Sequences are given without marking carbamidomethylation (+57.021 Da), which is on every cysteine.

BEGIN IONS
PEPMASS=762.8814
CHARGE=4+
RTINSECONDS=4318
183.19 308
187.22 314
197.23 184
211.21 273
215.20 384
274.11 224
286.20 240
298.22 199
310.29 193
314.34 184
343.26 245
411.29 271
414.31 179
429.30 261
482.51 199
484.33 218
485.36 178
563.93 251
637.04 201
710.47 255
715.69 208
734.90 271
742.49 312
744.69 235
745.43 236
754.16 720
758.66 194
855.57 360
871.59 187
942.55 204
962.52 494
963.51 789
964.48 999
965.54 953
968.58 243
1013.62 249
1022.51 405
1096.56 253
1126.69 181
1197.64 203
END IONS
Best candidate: LCAEHNRPYMFSISTN(+0.98)GTLLDRPLNK (prob. 80%)
Peak annotations:
  314.34 y(5)(2+)
  742.49 y(6)
  855.57 y(7)
  968.58 y(8)
  1126.69 y(10)
  715.69 y(13)(2+)
  274.11 b(2)
  710.47 b(11)(2+)
  754.16 b(12)(2+)
  563.93 y(10)(2+) or b(14)-H2O(3+)
  637.04 b(10)(2+) or y(17)(3+)
  758.66 p-H2O(4+)

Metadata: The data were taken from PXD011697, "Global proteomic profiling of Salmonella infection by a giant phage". Sample species: Salmonella phage SPN3US. The peptides come from proteins digested with trypsin. The experiment used Orbitrap Fusion Lumos as its mass spectrometer. Expect fragment mass errors of up to 0.5 m/z.